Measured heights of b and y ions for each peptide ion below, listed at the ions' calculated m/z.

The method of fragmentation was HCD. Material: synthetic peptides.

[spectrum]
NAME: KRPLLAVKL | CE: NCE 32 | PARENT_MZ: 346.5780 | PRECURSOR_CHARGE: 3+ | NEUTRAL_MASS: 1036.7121
Product m/z	INTENSITY	label
132.102	38	y1
248.174	7	b4++
260.197	100	y2
285.203	7	b2
359.265	10	y3
430.302	28	y4
455.316	7	y8++
495.340	24	b4
543.386	7	y5
608.424	10	b5
679.461	34	b6
778.530	10	b7

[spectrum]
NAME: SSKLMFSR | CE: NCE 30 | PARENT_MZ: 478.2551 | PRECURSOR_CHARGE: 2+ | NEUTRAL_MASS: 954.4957
Product m/z	INTENSITY	label
175.071	6	b2
175.119	7	y1
262.151	5	y2
303.166	7	b3
391.223	32	y6++
409.219	21	y3
416.250	17	b4
434.739	12	y7++
540.260	81	y4
547.291	3	b5
653.344	100	y5
781.439	16	y6
868.471	1	y7

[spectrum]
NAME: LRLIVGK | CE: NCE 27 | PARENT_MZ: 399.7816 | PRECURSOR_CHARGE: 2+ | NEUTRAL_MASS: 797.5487
Product m/z	INTENSITY	label
147.113	45	y1
204.134	84	y2
270.192	11	b2
303.203	23	y3
343.240	3	y6++
383.277	12	b3
416.287	3	y4
496.361	71	b4
529.371	8	y5
595.429	100	b5
652.450	91	b6
685.472	2	y6

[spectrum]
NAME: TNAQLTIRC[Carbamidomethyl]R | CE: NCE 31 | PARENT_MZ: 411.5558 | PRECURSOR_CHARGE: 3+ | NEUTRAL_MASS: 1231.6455
Product m/z	INTENSITY	label
175.119	9	y1
216.098	14	b2
287.135	6	b3
302.671	1	y4++
335.150	5	y2
353.195	16	y5++
409.737	36	y6++
473.766	28	y7++
509.285	100	y8++
528.278	3	b5
566.306	46	y9++
604.335	1	y4
705.382	1	y5

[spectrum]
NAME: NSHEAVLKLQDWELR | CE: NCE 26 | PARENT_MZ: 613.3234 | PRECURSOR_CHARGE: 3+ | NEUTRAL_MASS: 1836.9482
Product m/z	INTENSITY	label
175.119	15	y1
202.082	9	b2
288.203	62	y2
339.141	26	b3
417.246	9	y3
423.709	6	y6++
468.184	29	b4
480.251	26	y7++
496.780	26	b9++
539.221	18	b5
544.298	26	y8++
560.809	15	b10++
600.840	29	y9++
603.325	65	y4
618.323	29	b11++
638.289	44	b6
650.375	21	y10++
685.893	79	y11++
718.352	68	y5
750.414	100	y12++
751.373	62	b7
775.884	26	b13++
818.944	50	y13++
832.426	3	b14++
846.410	74	y6
862.460	9	y14++
879.468	15	b8
959.495	53	y7
1087.589	9	y8

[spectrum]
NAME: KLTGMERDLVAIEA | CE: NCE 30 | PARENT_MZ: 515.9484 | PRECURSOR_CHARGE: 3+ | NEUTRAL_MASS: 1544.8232
Product m/z	INTENSITY	label
219.098	7	y2
242.186	2	b2
466.237	3	b8++
522.779	8	b9++
572.313	23	b10++
607.832	100	b11++
664.374	32	b12++
728.895	11	b13++
1044.551	1	b9
1143.619	1	b10
1214.656	6	b11

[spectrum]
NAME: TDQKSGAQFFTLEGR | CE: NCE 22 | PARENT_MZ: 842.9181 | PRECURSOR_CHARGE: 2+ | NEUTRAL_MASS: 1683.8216
Product m/z	INTENSITY	label
175.119	2	y1
217.082	1	b2
232.140	13	y2
345.140	10	b3
361.183	5	y3
473.235	9	b4
474.267	2	y4
560.267	9	b5
575.315	8	y5
617.289	2	b6
670.852	17	y12++
688.326	8	b7
722.383	7	y6
734.881	100	y13++
792.394	4	y14++
816.385	6	b8
869.452	12	y7
963.453	4	b9
997.510	8	y8
1068.547	4	y9
1125.569	15	y10
1212.601	32	y11
1324.653	2	b12
1340.696	2	y12
1453.696	4	b13

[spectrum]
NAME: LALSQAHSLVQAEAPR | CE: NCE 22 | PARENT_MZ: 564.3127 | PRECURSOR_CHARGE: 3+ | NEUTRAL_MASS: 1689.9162
Product m/z	INTENSITY	label
185.128	42	b2
272.148	2	y5++
272.172	4	y2
298.213	8	b3
336.177	14	y6++
343.209	9	y3
385.245	2	b4
385.711	7	y7++
404.719	1	b8++
461.261	8	b9++
472.251	15	y4
510.795	14	b10++
513.303	1	b5
543.289	30	y5
554.299	5	y10++
574.825	22	b11++
589.817	7	y11++
610.343	9	b12++
653.847	7	y12++
671.347	22	y6
674.865	4	b13++
697.363	44	y13++
710.383	1	b14++
753.905	100	y14++
770.416	5	y7
789.423	26	y15++
808.431	1	b8
921.515	6	b9
1020.584	7	b10

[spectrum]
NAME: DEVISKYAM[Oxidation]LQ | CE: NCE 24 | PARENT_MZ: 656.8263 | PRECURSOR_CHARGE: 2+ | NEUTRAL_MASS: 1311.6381
Product m/z	INTENSITY	label
147.076	59	y1
245.077	94	b2
260.160	24	y2
344.145	100	b3
407.196	8	y3
453.732	2	b8++
457.229	32	b4
485.257	2	y8++
527.250	47	b9++
534.792	8	y9++
544.261	11	b5
583.792	23	b10++
641.296	6	y5
672.356	3	b6
769.391	9	y6
835.420	6	b7
856.423	48	y7
906.457	12	b8
969.507	45	y8
1053.492	33	b9
1068.576	11	y9
1166.576	21	b10

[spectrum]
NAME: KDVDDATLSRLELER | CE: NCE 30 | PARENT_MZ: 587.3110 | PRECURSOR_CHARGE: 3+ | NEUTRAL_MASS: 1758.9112
Product m/z	INTENSITY	label
175.119	12	y1
244.129	5	b2
343.198	2	b3
417.246	2	y3
458.225	2	b4
558.822	5	y9++
594.341	26	y10++
651.854	21	y11++
709.368	30	y12++
758.902	47	y13++
816.415	100	y14++

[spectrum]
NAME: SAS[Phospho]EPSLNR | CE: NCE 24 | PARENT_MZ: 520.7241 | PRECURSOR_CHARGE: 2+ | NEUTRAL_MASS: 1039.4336
Product m/z	INTENSITY	label
159.076	13	b2
175.119	3	y1
289.162	4	y2
293.669	19	y5++
326.075	4	b3
441.689	1	y7++
455.117	4	b4
489.278	5	y4
586.331	100	y5
715.373	9	y6
882.372	16	y7

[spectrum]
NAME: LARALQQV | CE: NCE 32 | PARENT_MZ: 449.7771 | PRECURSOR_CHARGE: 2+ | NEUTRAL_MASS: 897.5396
Product m/z	INTENSITY	label
118.086	17	y1
185.128	10	b2
246.145	7	y2
263.179	3	b5++
327.208	15	b6++
341.230	12	b3
391.238	3	b7++
393.235	3	y7++
412.267	19	b4
525.351	64	b5
653.409	100	b6
714.426	7	y6
781.468	24	b7
785.463	5	y7

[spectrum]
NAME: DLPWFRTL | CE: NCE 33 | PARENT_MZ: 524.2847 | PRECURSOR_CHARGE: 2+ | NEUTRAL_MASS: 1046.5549
Product m/z	INTENSITY	label
229.118	6	b2
389.251	4	y3
410.229	100	y6++
536.319	42	y4
722.398	54	y5
819.451	58	y6